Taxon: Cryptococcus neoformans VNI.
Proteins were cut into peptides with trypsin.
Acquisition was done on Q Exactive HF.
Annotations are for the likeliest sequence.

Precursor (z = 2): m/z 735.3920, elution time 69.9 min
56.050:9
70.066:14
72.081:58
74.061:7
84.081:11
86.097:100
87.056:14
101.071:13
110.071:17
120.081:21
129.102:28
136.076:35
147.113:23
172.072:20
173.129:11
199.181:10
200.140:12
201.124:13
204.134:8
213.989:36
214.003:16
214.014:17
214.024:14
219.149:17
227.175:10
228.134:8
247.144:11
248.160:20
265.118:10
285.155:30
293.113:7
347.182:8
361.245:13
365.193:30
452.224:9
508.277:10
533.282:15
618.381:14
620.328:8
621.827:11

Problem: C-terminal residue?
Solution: Lysine [K].

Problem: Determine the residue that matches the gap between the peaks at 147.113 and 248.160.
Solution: They sit 101.047 apart, and that matches threonine (T) (residue mass 101.048).

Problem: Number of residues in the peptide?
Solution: Residues: 13.

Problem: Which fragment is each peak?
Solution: 147.11 y1, 248.16 y2, 361.25 y3, 618.38 y6, 621.83 y11++, 228.13 b2, 365.19 b3, 452.22 b4, 129.10 y1-H2O, 347.18 b3-H2O, 533.28 b5-H2O, 87.06 a1, 200.14 a2, 199.18 internal II-CO, 227.18 internal II, 72.08 immonium V, 74.06 immonium T, 84.08 immonium K-NH3, 86.10 immonium L/I, 110.07 immonium H

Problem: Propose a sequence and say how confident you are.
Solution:
  NLHSVWDSGIITK, probability 0.99

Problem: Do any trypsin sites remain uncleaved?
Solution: No, none.

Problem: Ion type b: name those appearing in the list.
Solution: b2, b3 and b4.

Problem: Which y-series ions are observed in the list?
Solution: y1, y2, y3, y6 and y11.

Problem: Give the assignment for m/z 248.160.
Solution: The annotation at m/z 248.160 is y2, which stands for the last 2 residues (TK), charge 1+.